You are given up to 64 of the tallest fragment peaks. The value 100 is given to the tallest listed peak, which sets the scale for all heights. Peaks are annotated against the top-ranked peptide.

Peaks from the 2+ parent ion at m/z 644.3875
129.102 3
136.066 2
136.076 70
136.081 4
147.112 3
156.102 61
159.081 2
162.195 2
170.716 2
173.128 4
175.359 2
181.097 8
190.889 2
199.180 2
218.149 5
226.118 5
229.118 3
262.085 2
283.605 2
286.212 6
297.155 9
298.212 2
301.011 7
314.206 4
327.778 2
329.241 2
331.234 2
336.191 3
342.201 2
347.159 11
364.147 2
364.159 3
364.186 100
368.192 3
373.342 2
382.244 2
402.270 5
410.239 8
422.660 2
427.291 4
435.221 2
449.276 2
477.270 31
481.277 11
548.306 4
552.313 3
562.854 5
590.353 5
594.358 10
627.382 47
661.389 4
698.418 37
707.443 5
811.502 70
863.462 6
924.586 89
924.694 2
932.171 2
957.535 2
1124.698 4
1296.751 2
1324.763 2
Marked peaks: y1 +K at 147.11 | y2 +A at 218.15 | y3 +I at 331.23 | y4 +A at 402.27 | y6 +PQ at 627.38 | y7 +A at 698.42 | y8 +I at 811.50 | y9 +I at 924.59 | y10 +K[Lactyl] at 1124.70 | y10++ at 562.85 | b2 +YK[Lactyl] at 364.19 | b3 +I at 477.27 | b4 +I at 590.35 | b5 +A at 661.39 | b8 +PQA at 957.54 | y1-H2O at 129.10 | y3-NH3 at 314.21 | b2-NH3 at 347.16 | a2 at 336.19 | a3 at 449.28 | internal PQ at 226.12 | internal APQ at 297.16 | internal IIA at 298.21 | internal APQA at 368.19 | internal IAPQ at 410.24 | internal K[Lactyl]II at 427.29 | internal PQAIA at 481.28 | immonium Y at 136.08
First choice: YK[Lactyl]IIAPQAIAK
Probability: 90%
PTMs: lactylation on K2
Molecular formula: C61H102N14O16
Calculated monoisotopic mass: 1286.7598 Da
Backbone bonds with an ion: 9 of 10
Observed mass: 1286.760 Da
Stretches of unproven order: P6-Q7

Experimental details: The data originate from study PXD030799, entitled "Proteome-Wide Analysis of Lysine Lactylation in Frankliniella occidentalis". The origin of the sample is Frankliniella sp. BIOUG14947-G11. The sample: material: whole insect; extract: anti-lactyllysine immunoaffinity enrichment. enzyme=trypsin. Mass spectrometer Q Exactive HF, fragmentation HCD.